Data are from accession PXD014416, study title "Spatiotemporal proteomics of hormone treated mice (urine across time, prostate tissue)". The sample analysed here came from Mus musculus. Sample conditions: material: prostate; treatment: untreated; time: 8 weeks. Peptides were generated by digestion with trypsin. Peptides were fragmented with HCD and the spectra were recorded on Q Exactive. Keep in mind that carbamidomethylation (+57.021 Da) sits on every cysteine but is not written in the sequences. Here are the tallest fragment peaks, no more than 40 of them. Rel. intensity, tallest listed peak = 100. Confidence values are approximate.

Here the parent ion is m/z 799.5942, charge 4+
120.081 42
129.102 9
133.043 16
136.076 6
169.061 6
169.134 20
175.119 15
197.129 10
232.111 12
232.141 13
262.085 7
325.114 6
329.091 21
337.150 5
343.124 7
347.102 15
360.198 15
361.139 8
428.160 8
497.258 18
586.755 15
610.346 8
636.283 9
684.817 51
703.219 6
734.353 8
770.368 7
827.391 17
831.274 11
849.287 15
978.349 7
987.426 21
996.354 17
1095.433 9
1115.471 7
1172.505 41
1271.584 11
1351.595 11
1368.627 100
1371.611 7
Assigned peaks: 1368.627 (y12); 684.817 (y12²⁺); 120.081 (imm(F)); 1172.505 (y10); 329.091 (b3-H2O); 987.426 (y8); 169.134 (internal VP-CO); 497.258 (y4); 827.391 (y7); 996.354 (b9); 133.043 (imm(C(cam))); 849.287 (b8); 347.102 (b3); 586.755 (y10²⁺); 175.119 (y1); 360.198 (y3); 232.141 (y2); 831.274 (b8-H2O); 1271.584 (y11); 1351.595 (y12-NH3); 197.129 (internal VP); 1095.433 (b10); 428.160 (b4-H2O); 610.346 (y5); 734.353 (y13²⁺); 262.085 (internal TC); 978.349 (b9-H2O); 770.368 (y6); 703.219 (b6-H2O); 169.061 (b2-H2O)
Assignment: EGCVCDAGFVLSGDTCVPVGQCGCLHQGR, 99%
Formula: C128H203N41O45S5
Precursor mass error: +0.5 ppm
Matched intensity: 88%
Bonds covered: 16 of 28
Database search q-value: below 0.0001
Source protein: Mucin-2 (Fcgbpl1, E9PVG8)
Protein's organism: Mus musculus
Measured neutral mass: 3194.348 Da
Residues whose order the peaks leave open: E1-C3, V4-G8, L11-C16, G20-Q21